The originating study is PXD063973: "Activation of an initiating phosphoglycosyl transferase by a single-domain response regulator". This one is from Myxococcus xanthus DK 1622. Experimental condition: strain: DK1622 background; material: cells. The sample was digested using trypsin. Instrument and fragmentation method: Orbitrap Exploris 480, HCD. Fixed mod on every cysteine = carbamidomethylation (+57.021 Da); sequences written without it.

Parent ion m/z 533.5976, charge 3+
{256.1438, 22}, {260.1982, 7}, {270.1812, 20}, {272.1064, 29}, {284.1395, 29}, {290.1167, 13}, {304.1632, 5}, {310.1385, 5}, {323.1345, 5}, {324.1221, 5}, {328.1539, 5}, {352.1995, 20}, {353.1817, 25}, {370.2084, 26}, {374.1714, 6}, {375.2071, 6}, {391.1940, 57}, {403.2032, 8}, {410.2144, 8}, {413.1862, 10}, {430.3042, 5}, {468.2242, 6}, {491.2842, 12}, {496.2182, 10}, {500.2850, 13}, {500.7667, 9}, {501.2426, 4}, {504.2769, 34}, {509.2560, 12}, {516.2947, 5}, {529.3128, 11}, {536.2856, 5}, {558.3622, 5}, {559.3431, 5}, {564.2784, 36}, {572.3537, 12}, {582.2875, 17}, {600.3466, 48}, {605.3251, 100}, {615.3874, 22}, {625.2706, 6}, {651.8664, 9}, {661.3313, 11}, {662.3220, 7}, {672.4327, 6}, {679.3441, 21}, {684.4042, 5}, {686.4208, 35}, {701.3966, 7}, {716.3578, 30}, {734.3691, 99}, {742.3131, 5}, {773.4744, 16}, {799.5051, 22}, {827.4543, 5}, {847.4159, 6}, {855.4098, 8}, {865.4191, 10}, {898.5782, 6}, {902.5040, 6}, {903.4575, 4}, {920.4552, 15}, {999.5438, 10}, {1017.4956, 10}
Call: QLQPDPWETLSER [99%]
Calculated monoisotopic mass: 1597.7736 Da
Cleavages seen: 8 of 12
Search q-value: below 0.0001
From protein: Small ribosomal subunit protein bS1 (rpsA, Q1D5U8)
Species: Myxococcus xanthus
Peak annotations:
y2	304.1632
y3	391.1940
y4	504.2769
y5	605.3251
y6	734.3691
y7	920.4552
y8	1017.4956
y8(2+)	509.2560
b3	370.2084
b5	582.2875
b6	679.3441
b7	865.4191
y3-NH3	374.1714
y6-H2O	716.3578
b3-H2O	352.1995
b3-NH3	353.1817
b5-H2O	564.2784
b6-H2O	661.3313
b6-NH3	662.3220
b7-H2O	847.4159
int. PW-CO	256.1438
int. PW	284.1395
int. PDP	310.1385
int. PDPW	496.2182
Looks chimeric with: TRGTLAPETLEAVLK [z=3] - y2 260.1982, y4 430.3042, b5 529.3128, y5 559.3431, b6 600.3466, y6 672.4327, y7 773.4744